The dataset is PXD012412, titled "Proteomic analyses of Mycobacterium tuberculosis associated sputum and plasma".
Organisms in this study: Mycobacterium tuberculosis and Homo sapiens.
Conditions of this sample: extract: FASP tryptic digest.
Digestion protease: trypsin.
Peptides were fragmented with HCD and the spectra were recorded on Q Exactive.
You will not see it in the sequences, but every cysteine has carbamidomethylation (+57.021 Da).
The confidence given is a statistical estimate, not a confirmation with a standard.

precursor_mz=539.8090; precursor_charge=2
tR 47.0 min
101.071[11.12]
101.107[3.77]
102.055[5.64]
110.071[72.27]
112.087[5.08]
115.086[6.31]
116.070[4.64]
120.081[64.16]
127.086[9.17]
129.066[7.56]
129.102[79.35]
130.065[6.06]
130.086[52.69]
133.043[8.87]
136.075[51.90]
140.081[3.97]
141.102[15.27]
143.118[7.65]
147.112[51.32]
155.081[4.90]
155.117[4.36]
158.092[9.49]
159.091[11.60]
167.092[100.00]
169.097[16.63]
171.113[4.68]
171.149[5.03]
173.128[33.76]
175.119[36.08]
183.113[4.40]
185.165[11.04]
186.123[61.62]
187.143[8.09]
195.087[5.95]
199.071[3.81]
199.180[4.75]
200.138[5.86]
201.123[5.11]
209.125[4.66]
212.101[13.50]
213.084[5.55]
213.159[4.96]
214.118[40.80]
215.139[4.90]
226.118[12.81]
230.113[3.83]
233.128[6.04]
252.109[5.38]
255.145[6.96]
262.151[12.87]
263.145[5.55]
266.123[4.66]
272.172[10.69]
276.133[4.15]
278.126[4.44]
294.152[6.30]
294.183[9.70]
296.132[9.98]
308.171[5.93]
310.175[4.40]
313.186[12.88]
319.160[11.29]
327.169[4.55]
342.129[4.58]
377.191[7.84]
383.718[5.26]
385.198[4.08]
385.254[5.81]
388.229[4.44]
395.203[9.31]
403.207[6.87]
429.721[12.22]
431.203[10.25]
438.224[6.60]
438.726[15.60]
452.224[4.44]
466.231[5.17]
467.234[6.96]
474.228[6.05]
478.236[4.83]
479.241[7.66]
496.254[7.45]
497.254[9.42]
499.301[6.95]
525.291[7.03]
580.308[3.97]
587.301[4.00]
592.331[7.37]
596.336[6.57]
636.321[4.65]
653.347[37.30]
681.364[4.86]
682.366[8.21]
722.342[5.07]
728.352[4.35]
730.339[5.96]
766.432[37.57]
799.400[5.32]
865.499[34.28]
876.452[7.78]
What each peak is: 110.071 = imm. H; 186.123 = a2; 214.118 = b2; 766.432 = y7; 653.347 = y6; 175.119 = y1; 865.499 = y8; 313.186 = b3; 158.092 = y1-NH3; 525.291 = y4; 383.718 = y7(2+); 112.087 = imm. R-NH3; 266.123 = internal GAH; 636.321 = y6-NH3; 388.229 = y3
Match: NVVLGAHNVR
Estimated probability: 0.99
Formula: C46H79N17O13
Backbone bonds with an ion: 6 of 9
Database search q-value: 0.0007
Species: Homo sapiens
Observed mass: 1077.603 Da
Termini: one end was not made by the enzyme
Residues whose order the peaks leave open: N1-V2, G5-A6, N8-V9